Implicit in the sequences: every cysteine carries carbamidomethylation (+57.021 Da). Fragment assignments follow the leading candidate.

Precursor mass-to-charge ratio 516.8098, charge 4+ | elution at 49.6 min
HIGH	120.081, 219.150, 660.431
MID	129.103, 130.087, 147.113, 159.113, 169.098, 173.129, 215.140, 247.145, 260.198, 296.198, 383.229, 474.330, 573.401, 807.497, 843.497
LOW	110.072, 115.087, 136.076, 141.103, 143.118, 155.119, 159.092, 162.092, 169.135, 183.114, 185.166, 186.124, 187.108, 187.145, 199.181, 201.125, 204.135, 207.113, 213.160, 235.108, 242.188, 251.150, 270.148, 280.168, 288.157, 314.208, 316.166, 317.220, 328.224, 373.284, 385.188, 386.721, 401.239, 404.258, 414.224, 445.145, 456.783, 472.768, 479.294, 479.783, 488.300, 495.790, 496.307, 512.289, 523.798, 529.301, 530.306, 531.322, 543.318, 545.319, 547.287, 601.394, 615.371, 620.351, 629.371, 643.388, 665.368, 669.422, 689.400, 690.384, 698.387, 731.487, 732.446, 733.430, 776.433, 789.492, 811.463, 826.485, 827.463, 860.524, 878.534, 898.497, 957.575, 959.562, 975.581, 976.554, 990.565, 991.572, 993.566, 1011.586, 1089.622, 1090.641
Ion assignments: 147.113 is y1, 260.198 is y2, 373.284 is y3, 187.145 is y3++, 474.330 is y4, 573.401 is y5, 660.431 is y6, 807.497 is y7, 404.258 is y7++, 878.534 is y8, 975.581 is y9, 488.300 is y9++, 247.145 is b2, 547.287 is b5, 776.433 is b7, 976.554 is b9, 1089.622 is b10, 545.319 is b10++, 629.371 is b12++, 959.562 is b18++, 129.103 is y1-H2O, 130.087 is y1-NH3, 242.188 is y2-H2O, 789.492 is y7-H2O, 860.524 is y8-H2O, 957.575 is y9-H2O, 479.294 is y9-H2O++, 479.783 is y9-NH3++, 620.351 is b12-H2O++, 219.150 is a2, 141.103 is internal PA-CO, 159.113 is internal SV-CO, 169.098 is internal PA, 173.129 is internal IS-CO, 183.114 is internal IS-H2O, 186.124 is internal GK, 187.108 is internal SV, 201.125 is internal IS, 207.113 is internal FS-CO, 215.140 is internal TL, 235.108 is internal FS, 270.148 is internal SVT-H2O, 288.157 is internal SVT, 296.198 is internal ISI-H2O, 314.208 is internal ISI, 316.166 is internal PAF, 328.224 is internal TLI, 401.239 is internal SVTL, 120.081 is F immonium
Hits: {"VFGKDTKISIPAFSVTLIK": 0.99}
Mods: none
Calculated mass: 2063.2031 Da
Residues whose order the peaks leave open: V1-F2, G3-D5, T6-K7, I8-S9

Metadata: The material is from Homo sapiens. Digestion of the proteins employed trypsin. Precursors were fragmented using HCD.